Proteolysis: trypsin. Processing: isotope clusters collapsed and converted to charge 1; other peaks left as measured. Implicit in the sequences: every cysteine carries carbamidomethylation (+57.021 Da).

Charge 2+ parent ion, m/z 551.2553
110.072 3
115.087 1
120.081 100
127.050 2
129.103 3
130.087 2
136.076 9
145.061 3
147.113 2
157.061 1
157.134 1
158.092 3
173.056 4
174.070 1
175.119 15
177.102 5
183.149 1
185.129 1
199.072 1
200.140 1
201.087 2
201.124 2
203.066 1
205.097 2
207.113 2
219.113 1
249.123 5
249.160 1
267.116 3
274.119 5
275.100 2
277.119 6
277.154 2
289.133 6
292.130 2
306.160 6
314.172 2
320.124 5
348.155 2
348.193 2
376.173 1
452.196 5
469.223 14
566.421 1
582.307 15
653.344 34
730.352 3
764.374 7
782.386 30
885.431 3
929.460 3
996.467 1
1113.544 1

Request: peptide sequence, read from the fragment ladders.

The precursor has m/z 551.2553 and charge 2+, which gives a neutral mass of 1100.496 Da.

y fragments, read from the C-terminus, starting with one water and one proton (19.018):
y1 175.119: +156.101 = R
y2 306.160: +131.041 = M
y3 469.223: +163.063 = Y
y4 582.307: +113.084 = L/I
y5 653.344: +71.037 = A
y6 782.386: +129.042 = E
y7 929.460: +147.074 = F
What is left from the last y ion to MH+: 172.04 = possibly D + G

b series, read from the N-terminus, beginning at a proton (1.007):
b2 173.056: +172.049 = possibly D + G
b3 320.124: +147.068 = F

Partial sequence: <gap 172.049>FEALYMR. Mass does not tell L from I, so L stands for either.

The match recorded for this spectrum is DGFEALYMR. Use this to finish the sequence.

172.049: DG, 172.048 by calculation
Whole peptide: calculated 1100.496 Da, measured 1100.496.

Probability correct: 99%
Fragment annotation:
- Imm-F, 120.081
- y5, 653.344
- y6, 782.386
- y4, 582.307
- y1, 175.119
- y3, 469.223
- Imm-Y, 136.076
- y6-18, 764.374
- y2-17, 289.133
- int(FE), 277.119
- y2, 306.160
- b3, 320.124
- int(FE-28), 249.123
- y3-17, 452.196
- int(GF-28), 177.102
- b2, 173.056
- y1-17, 158.092
- a2, 145.061
- y7, 929.460
- int(EA), 201.087
- int(GF), 205.097
- int(EAL), 314.172
- int(FEA), 348.155
- a3, 292.130
- int(ALY), 348.193
- int(LY), 277.154
- int(AL), 185.129
- int(LY-28), 249.160
- int(AL-28), 157.134